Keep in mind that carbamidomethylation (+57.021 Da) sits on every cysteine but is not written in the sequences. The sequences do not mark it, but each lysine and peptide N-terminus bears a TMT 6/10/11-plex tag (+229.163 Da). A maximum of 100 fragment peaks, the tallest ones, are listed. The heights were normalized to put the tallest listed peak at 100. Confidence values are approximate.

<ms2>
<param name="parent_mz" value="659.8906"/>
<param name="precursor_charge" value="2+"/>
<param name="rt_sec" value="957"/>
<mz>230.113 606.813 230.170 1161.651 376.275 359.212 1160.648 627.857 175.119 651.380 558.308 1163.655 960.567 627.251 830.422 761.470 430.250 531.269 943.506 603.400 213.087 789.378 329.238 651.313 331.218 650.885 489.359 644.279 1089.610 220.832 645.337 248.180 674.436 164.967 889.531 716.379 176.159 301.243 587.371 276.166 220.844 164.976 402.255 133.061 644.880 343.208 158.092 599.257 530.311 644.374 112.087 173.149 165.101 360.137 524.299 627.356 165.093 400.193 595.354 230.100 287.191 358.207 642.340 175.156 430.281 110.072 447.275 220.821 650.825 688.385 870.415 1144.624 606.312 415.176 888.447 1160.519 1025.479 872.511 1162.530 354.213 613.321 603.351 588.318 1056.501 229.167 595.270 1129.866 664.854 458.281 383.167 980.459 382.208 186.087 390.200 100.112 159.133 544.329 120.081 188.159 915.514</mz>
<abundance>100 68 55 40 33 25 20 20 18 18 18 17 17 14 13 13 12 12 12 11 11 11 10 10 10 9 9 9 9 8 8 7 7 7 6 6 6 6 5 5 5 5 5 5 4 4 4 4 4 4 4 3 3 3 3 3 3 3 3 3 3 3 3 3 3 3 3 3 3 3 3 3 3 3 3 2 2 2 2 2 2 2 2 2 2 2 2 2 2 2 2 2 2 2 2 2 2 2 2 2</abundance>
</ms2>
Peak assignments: y1 = 376.275, y2 = 489.359, y3 = 603.400, y4 = 674.436, y5 = 761.470, y6 = 889.531, y7 = 960.567, b1 = 359.212, b2 = 430.250, b3 = 558.308, b4 = 645.337, b5 = 716.379, b6 = 830.422, b7 = 943.506, y6-NH3 = 872.511, a1 = 331.218, a2 = 402.255, a3 = 530.311, a5 = 688.385, a7 = 915.514, precursor-H2O^2 = 650.885, precursor-NH3^2 = 651.380, intact tag = 230.170
Best match: EAQSANIK
Confidence in the match: very strong
Also possible: none close
Modifications: only the fixed ones
Elemental formula: C51[13C]8H101N13[15N]2O18
Theoretical neutral mass: 1317.7658 Da
Mass error: +0.6 ppm
Share of listed intensity explained: 34%
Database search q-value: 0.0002
Stretches of unproven order: none

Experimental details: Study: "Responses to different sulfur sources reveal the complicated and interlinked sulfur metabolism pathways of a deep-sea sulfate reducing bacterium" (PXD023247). Derived from Oceanidesulfovibrio marinus. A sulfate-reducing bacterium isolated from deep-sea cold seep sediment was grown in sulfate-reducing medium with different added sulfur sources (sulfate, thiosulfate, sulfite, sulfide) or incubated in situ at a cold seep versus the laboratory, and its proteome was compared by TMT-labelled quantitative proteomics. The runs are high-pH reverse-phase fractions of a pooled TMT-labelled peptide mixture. enzyme=trypsin. How were the spectra acquired? On Q Exactive Plus, using HCD.